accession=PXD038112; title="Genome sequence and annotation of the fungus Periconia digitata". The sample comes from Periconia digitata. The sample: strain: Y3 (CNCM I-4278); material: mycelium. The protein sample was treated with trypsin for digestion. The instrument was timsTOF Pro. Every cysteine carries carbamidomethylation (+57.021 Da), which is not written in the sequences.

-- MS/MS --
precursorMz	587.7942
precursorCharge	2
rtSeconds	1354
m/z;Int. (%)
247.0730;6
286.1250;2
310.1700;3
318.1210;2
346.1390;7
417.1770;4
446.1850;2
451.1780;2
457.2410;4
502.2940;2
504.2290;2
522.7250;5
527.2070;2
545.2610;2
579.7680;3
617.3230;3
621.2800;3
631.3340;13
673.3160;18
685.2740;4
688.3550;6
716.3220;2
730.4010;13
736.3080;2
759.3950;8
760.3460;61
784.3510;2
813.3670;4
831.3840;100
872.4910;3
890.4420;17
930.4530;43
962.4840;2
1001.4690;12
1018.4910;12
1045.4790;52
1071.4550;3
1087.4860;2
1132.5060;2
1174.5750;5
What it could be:
  GVQCVEDVIR (secure)
PTMs: only the fixed ones
Chemical formula: C48H83N15O17S
Theoretical neutral mass: 1173.5812 Da
Bonds covered: 5 of 9
Protein's organism: Periconia digitata
Stretches of unproven order: G1-V2, D7-R10
Fragment assignments: 502.2940 -> y4; 631.3340 -> y5; 730.4010 -> y6; 890.4420 -> y7; 1001.4690 -> y8-NH3; 1018.4910 -> y8; 1174.5750 -> p